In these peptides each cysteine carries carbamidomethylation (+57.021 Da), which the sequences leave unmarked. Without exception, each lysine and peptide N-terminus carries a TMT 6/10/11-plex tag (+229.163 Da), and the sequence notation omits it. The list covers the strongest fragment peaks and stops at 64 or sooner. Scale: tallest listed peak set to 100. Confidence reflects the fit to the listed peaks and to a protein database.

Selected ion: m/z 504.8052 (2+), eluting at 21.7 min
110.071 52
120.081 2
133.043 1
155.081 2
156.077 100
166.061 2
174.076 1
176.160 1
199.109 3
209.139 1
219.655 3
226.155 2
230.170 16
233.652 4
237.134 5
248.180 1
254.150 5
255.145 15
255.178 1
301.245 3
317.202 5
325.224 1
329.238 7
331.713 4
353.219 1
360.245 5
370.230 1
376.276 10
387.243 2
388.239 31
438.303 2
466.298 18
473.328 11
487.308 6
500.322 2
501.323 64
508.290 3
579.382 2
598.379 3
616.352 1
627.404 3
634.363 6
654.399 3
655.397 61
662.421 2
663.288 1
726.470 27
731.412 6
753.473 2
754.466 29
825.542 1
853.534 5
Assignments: y1 at 156.077 | y2 at 255.145 | y5 at 508.290 | b1 at 317.202 | b2 at 388.239 | b3 at 501.323 | b4 at 598.379 | b5 at 655.397 | b6 at 754.466 | b7 at 853.534 | y2-H2O at 237.134 | b2-H2O at 370.230 | a2 at 360.245 | a3 at 473.328 | a5 at 627.404 | a6 at 726.470 | a7 at 825.542 | internal PG at 155.081 | internal PGV at 254.150 | internal PGVV at 353.219 | immonium H at 110.071 | whole tag at 230.170
Top candidate: SALPGVVH 99%
Modifications: only the fixed ones
Elemental formula: C43[13C]4H78N11[15N]O12
Calculated monoisotopic mass: 1007.5967 Da
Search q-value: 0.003
Source protein: Retinol-binding protein 3 (RBP3, P10745)
Taxon: Homo sapiens

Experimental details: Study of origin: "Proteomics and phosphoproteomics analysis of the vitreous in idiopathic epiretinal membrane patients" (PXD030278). The sample was obtained from Homo sapiens. The sample was digested using trypsin. Note that the data were acquired on Orbitrap Exploris 480 with HCD fragmentation.